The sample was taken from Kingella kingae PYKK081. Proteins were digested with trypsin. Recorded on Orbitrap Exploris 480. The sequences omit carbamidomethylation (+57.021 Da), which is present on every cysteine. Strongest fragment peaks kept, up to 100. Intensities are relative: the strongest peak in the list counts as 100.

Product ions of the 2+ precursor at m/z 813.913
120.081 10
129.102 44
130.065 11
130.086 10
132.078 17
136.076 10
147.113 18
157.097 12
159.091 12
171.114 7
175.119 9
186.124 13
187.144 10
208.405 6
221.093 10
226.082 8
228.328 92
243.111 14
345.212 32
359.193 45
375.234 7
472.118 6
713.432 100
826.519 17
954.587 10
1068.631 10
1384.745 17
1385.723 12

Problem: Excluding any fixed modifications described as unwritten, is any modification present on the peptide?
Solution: No, none.

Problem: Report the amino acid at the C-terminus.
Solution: Arginine, i.e. R.

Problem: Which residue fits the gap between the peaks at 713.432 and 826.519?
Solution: The observed gap, 113.087, agrees with the residue mass of leucine or isoleucine (L/I), 113.084.

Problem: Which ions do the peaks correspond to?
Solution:
175.119 → y1
226.082 → b2-NH3
243.111 → b2
375.234 → y3
713.432 → y6
826.519 → y7
954.587 → y8
1068.631 → y9
1384.745 → y12

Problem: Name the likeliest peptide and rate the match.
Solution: NQSNDNQLPLQSLR, probability 0.99

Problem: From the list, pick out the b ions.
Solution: b2.

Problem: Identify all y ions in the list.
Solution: y1, y3, y6, y7, y8, y9 and y12.

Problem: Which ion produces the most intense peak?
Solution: That's y6 at m/z 713.432, in other words the last 6 residues (PLQSLR), charge 1+.